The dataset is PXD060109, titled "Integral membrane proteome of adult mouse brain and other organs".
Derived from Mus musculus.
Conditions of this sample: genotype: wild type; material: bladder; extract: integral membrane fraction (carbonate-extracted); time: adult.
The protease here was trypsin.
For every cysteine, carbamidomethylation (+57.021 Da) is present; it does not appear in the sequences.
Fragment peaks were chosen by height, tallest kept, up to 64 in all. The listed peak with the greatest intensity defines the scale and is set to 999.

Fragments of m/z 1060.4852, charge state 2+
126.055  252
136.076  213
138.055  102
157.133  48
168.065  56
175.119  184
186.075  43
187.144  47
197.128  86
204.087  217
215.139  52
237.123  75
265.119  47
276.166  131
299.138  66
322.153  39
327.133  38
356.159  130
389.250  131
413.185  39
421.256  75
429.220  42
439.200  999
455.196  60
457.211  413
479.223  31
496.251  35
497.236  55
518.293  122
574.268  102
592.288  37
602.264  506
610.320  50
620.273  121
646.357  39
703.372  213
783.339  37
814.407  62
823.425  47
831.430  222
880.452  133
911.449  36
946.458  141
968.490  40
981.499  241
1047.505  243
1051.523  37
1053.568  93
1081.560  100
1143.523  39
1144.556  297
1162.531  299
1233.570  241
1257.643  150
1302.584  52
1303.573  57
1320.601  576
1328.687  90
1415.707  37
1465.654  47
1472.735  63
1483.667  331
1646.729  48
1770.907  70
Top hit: QMLTYYSADTDQGQELTR
Estimated confidence: 99%
Modified residues: none
Elemental formula: C89H138N24O34S
Calculated mass: 2118.9528 Da
Protein match: Uroplakin-1a (Upk1a, Q9D132)
Taxon: Mus musculus
Observed mass: 2118.956 Da
Marked peaks: y1 = 175.119; y2 = 276.166; y3 = 389.250; y4 = 518.293; y5 = 646.357; y6 = 703.372; y7 = 831.430; y8 = 946.458; y9 = 1047.505; y10 = 1162.531; y11 = 1233.570; y12 = 1320.601; y13 = 1483.667; y14 = 1646.729; y7-NH3 = 814.407; y12-H2O = 1302.584; y12-NH3 = 1303.573; y13-H2O = 1465.654; b3-NH3 = 356.159; b4-NH3 = 457.211; b5-NH3 = 620.273; b6-NH3 = 783.339; internal LT-CO = 187.144; internal LT-H2O = 197.128; internal LT = 215.139; internal TY-CO = 237.123; internal TY = 265.119; internal YY-CO = 299.138; internal YY = 327.133; imm(Y) = 136.076